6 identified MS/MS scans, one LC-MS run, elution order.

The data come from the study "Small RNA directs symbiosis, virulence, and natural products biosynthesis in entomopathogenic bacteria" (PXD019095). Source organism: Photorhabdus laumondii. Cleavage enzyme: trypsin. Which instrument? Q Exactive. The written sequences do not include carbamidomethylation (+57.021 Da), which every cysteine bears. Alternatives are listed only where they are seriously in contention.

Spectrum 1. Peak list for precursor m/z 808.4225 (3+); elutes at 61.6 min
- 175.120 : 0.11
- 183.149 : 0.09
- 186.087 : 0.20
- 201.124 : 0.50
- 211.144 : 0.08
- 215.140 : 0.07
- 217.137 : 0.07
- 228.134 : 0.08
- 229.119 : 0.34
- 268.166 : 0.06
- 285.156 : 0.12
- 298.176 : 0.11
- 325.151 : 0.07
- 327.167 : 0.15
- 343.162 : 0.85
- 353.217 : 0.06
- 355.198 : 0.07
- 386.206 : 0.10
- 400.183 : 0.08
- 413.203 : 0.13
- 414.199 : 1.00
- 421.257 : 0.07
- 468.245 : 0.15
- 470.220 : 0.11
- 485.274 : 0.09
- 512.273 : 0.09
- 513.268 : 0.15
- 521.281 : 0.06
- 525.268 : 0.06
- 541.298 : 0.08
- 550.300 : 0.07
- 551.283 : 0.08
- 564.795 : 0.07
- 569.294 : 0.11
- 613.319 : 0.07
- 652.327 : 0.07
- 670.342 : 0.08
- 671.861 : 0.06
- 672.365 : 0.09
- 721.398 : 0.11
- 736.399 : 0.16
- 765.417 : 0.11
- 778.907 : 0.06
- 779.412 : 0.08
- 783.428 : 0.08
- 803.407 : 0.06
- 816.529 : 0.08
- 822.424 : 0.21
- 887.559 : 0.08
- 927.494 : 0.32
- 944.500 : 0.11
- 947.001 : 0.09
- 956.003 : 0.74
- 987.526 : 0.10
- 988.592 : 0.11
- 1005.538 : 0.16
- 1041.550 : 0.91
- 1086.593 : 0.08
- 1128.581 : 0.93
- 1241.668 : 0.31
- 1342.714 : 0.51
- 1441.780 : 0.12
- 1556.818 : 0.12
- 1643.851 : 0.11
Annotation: 175.120 is y1; 421.257 is y3; 550.300 is y4; 736.399 is y6; 944.500 is y8; 1041.550 is y9; 521.281 is y9^2; 1128.581 is y10; 564.795 is y10^2; 1241.668 is y11; 1342.714 is y12; 671.861 is y12^2; 1441.780 is y13; 721.398 is y13^2; 1556.818 is y14; 778.907 is y14^2; 1643.851 is y15; 822.424 is y15^2; 927.494 is y17^2; 956.003 is y18^2; 1005.538 is y19^2; 229.119 is b2; 343.162 is b3; 414.199 is b4; 513.268 is b5; 512.273 is y9-H2O^2; 947.001 is y18-H2O^2; 325.151 is b3-H2O; 201.124 is a2; 386.206 is a4; 485.274 is a5; 183.149 is int(PL-CO); 186.087 is int(NA); 211.144 is int(PL); 215.140 is int(TI); 228.134 is int(LN); 268.166 is int(GPL); 285.156 is int(NAV); 298.176 is int(PLS); 355.198 is int(GPLS); 413.203 is int(PLSD); 613.319 is int(PLSDVT); 672.365 is y12^2 M+1; 779.412 is y14^2 M+1
Sequence: DLNAVGPLSDVTISPHASVEVFR - 0.99
Mods: none | Precursor error: -1.5 ppm | Backbone bonds with an ion: 17 of 22

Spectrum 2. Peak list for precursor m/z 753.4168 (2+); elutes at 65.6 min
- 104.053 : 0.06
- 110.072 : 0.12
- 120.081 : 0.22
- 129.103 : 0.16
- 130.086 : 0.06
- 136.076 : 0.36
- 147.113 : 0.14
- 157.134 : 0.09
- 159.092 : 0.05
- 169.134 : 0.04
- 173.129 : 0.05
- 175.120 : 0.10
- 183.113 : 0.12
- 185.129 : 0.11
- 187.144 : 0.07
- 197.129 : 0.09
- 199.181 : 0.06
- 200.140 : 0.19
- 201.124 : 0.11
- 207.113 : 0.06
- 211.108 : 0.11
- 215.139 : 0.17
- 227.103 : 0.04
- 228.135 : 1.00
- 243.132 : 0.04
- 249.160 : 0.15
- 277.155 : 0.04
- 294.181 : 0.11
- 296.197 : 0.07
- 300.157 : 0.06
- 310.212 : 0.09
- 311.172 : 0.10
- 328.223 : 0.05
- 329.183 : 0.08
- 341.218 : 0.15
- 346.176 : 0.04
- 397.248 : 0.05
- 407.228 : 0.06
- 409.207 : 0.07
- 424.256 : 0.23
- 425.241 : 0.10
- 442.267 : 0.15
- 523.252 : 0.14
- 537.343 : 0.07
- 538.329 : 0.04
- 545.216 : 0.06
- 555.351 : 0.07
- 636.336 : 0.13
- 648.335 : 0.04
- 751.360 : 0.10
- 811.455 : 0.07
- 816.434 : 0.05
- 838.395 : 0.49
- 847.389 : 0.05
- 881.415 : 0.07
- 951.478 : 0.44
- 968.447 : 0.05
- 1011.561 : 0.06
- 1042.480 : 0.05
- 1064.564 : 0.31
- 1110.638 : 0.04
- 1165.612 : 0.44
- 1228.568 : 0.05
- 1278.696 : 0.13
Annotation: 147.113 is y1; 294.181 is y2; 409.207 is y3; 523.252 is y4; 636.336 is y5; 751.360 is y6; 838.395 is y7; 951.478 is y8; 1064.564 is y9; 1165.612 is y10; 1278.696 is y11; 228.135 is b2; 341.218 is b3; 442.267 is b4; 555.351 is b5; 129.103 is y1-H2O; 130.086 is y1-NH3; 277.155 is y2-NH3; 211.108 is b2-NH3; 424.256 is b4-H2O; 425.241 is b4-NH3; 537.343 is b5-H2O; 538.329 is b5-NH3; 200.140 is a2; 173.129 is int(IS-CO); 183.113 is int(IS-H2O); 187.144 is int(IT-CO); 197.129 is int(IT-H2O); 201.124 is int(IS); 215.139 is int(IT); 310.212 is int(ITL-H2O); 311.172 is int(NIT-H2O); 328.223 is int(ITL); 329.183 is int(NIT); 120.081 is F immonium
Sequence: INITLISDINDFK - 0.99
Mods: none | Precursor error: +3.5 ppm | Backbone bonds with an ion: 11 of 12

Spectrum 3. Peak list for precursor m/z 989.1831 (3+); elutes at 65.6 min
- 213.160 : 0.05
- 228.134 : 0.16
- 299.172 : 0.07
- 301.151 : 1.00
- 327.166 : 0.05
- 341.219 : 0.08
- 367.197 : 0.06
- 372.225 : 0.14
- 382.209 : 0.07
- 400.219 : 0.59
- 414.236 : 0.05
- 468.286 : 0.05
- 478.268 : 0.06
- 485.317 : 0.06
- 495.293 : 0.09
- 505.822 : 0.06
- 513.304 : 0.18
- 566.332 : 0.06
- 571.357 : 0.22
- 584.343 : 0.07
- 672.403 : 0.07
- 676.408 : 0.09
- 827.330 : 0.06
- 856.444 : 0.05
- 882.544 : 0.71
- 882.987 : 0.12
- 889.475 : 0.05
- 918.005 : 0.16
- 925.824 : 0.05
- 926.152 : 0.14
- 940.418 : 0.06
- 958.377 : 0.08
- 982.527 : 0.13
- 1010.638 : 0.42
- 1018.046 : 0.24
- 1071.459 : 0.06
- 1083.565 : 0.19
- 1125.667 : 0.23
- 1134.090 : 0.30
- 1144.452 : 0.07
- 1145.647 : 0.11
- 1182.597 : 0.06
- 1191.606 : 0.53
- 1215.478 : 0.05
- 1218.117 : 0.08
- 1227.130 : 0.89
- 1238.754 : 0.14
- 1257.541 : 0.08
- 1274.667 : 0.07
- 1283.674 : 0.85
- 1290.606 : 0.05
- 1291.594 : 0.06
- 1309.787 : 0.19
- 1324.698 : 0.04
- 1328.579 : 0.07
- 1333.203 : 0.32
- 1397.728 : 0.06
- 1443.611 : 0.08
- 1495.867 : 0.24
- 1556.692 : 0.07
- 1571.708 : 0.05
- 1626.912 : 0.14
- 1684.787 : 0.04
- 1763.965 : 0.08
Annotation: 571.357 is y5; 672.403 is y6; 882.544 is y8; 1010.638 is y9; 505.822 is y9^2; 1125.667 is y10; 1238.754 is y11; 1309.787 is y12; 1495.867 is y13; 1626.912 is y14; 1763.965 is y15; 918.005 is y16^2; 982.527 is y17^2; 1018.046 is y18^2; 1083.565 is y19^2; 1134.090 is y20^2; 1191.606 is y21^2; 1227.130 is y22^2; 1283.674 is y23^2; 1333.203 is y24^2; 301.151 is b3; 400.219 is b4; 513.304 is b5; 584.343 is b6; 1182.597 is y21-H2O^2; 1218.117 is y22-H2O^2; 1274.667 is y23-H2O^2; 382.209 is b4-H2O; 495.293 is b5-H2O; 566.332 is b6-H2O; 372.225 is a4; 485.317 is a5; 213.160 is int(VL); 228.134 is int(QV); 299.172 is int(AQV); 341.219 is int(QVL)
Sequence: TAQVLADTMAEAHMWAIDKPLTPSLVR - 0.99
Mods: none | Precursor error: +2.5 ppm | Backbone bonds with an ion: 19 of 26

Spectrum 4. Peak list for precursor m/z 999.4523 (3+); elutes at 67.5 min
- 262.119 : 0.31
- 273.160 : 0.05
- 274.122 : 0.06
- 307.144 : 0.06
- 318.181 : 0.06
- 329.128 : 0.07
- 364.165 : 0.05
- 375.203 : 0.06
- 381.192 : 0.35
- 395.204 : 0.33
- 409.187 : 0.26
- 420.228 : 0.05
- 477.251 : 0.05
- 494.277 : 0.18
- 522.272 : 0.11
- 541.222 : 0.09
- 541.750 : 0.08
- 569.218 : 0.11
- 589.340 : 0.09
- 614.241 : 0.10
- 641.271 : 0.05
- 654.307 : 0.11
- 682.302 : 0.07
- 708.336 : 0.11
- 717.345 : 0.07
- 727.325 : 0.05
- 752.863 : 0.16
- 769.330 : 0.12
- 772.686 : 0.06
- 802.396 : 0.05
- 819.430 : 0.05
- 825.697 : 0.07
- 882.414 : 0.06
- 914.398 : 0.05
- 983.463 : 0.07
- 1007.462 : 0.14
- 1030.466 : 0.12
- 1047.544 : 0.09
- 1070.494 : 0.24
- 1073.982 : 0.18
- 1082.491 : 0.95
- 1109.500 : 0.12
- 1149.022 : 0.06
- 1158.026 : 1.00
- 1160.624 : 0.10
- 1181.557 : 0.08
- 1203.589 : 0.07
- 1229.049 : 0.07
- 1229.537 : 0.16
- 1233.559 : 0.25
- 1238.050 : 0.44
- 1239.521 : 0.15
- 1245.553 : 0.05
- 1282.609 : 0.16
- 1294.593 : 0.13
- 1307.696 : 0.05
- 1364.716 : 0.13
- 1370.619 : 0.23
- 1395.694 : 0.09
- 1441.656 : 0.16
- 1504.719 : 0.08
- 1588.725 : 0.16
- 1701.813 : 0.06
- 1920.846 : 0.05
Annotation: 395.204 is y3; 641.271 is y5; 769.330 is y6; 882.414 is y7; 983.463 is y8; 1070.494 is y9; 1233.559 is y10; 1370.619 is y11; 1441.656 is y12; 1588.725 is y13; 1701.813 is y14; 1030.466 is y18^2; 1073.982 is y19^2; 1109.500 is y20^2; 1158.026 is y21^2; 1238.050 is y22^2; 1294.593 is y23^2; 262.119 is b3; 409.187 is b4; 522.272 is b5; 682.302 is b6; 1149.022 is y21-H2O^2; 1229.049 is y22-H2O^2; 1229.537 is y22-NH3^2; 381.192 is a4; 494.277 is a5; 654.307 is a6; 274.122 is int(IC); 318.181 is int(GFI); 329.128 is int(CPA)
Sequence: GFGFICPASGGEDIFAHYSTIQMDGYR - 0.99
Mods: only the fixed ones | Precursor error: +2.7 ppm | Backbone bonds with an ion: 18 of 26

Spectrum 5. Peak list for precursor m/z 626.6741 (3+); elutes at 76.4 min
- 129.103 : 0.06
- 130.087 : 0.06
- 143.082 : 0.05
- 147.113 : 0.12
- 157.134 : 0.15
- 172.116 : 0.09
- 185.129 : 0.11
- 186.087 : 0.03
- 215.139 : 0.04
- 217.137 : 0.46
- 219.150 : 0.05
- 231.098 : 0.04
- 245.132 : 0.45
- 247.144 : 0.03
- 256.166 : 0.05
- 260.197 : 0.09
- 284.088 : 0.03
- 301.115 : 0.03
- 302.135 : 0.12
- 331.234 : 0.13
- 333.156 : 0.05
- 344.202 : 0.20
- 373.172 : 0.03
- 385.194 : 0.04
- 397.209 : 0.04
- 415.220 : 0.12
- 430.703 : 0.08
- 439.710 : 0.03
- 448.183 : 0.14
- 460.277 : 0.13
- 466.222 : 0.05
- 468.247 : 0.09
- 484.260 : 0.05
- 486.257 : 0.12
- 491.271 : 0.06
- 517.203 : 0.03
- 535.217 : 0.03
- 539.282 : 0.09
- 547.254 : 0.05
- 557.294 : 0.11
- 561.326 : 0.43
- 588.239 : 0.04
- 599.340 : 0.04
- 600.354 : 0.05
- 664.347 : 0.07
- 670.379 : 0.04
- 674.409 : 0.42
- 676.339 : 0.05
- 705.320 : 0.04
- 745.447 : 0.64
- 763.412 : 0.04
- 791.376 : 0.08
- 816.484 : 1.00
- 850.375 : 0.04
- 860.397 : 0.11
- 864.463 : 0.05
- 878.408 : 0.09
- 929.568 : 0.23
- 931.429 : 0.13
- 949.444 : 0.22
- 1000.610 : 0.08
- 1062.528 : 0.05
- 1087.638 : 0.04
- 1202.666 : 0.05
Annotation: 147.113 is y1; 260.197 is y2; 331.234 is y3; 460.277 is y4; 561.326 is y5; 674.409 is y6; 745.447 is y7; 816.484 is y8; 929.568 is y9; 1000.610 is y10; 1087.638 is y11; 1202.666 is y12; 245.132 is b2; 344.202 is b3; 491.271 is b4; 791.376 is b7; 878.408 is b8; 949.444 is b9; 1062.528 is b10; 129.103 is y1-H2O; 130.087 is y1-NH3; 860.397 is b8-H2O; 931.429 is b9-H2O; 217.137 is a2; 143.082 is int(AA); 157.134 is int(AI-CO); 185.129 is int(AI); 186.087 is int(GQ); 215.139 is int(LT); 219.150 is int(VF-CO); 231.098 is int(TE); 247.144 is int(VF); 256.166 is int(AIA); 301.115 is int(GQD); 302.135 is int(TEA); 333.156 is int(FGQ); 415.220 is int(ALTE); 448.183 is int(FGQD)
Sequence: MLVFGQDSAIAALTEAIK - 0.99
Mods: none | Precursor error: +1.9 ppm | Backbone bonds with an ion: 15 of 17

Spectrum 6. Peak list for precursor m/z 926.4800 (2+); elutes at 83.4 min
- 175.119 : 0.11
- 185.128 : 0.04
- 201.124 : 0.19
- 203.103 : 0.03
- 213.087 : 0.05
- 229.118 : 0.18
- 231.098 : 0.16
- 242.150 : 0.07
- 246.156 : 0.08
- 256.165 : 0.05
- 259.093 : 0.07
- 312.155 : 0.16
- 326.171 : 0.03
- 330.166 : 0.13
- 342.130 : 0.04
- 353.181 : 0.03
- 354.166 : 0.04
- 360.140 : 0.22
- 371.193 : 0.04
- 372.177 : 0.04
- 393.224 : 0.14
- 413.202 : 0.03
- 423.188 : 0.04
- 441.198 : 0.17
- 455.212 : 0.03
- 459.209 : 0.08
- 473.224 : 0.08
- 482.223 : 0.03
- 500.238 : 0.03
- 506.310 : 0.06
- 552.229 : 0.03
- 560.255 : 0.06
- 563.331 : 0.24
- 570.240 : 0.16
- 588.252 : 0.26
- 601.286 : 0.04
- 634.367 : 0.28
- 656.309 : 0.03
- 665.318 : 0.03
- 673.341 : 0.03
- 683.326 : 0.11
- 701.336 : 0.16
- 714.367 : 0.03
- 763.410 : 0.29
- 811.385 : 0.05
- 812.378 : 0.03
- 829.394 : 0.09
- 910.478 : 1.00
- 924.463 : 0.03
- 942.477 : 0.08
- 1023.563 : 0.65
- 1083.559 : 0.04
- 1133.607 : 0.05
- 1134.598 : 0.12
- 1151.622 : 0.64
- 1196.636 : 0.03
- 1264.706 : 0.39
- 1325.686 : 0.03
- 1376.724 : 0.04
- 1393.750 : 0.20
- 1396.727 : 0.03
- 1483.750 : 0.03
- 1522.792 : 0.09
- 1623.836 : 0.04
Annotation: 175.119 is y1; 246.156 is y2; 393.224 is y3; 506.310 is y4; 563.331 is y5; 634.367 is y6; 763.410 is y7; 910.478 is y8; 1023.563 is y9; 1151.622 is y10; 1264.706 is y11; 1393.750 is y12; 1522.792 is y13; 1623.836 is y14; 229.118 is b2; 330.166 is b3; 459.209 is b4; 588.252 is b5; 701.336 is b6; 829.394 is b7; 942.477 is b8; 1133.607 is y10-H2O; 1134.598 is y10-NH3; 1376.724 is y12-NH3; 312.155 is b3-H2O; 441.198 is b4-H2O; 570.240 is b5-H2O; 683.326 is b6-H2O; 811.385 is b7-H2O; 924.463 is b8-H2O; 201.124 is a2; 560.255 is a5; 673.341 is a6; 203.103 is int(TE-CO); 213.087 is int(TE-H2O); 231.098 is int(TE); 242.150 is int(LQ); 259.093 is int(EE); 342.130 is int(TEE-H2O); 353.181 is int(ELQ-H2O); 354.166 is int(EEL-H2O); 360.140 is int(TEE); 371.193 is int(ELQ); 372.177 is int(EEL); 473.224 is int(LTEE); 500.238 is int(EELQ); 812.378 is b7-H2O M+1
Sequence: DLTEELQIFEAGLFAR - 0.99
Mods: none | Precursor error: +2.2 ppm | Backbone bonds with an ion: 14 of 15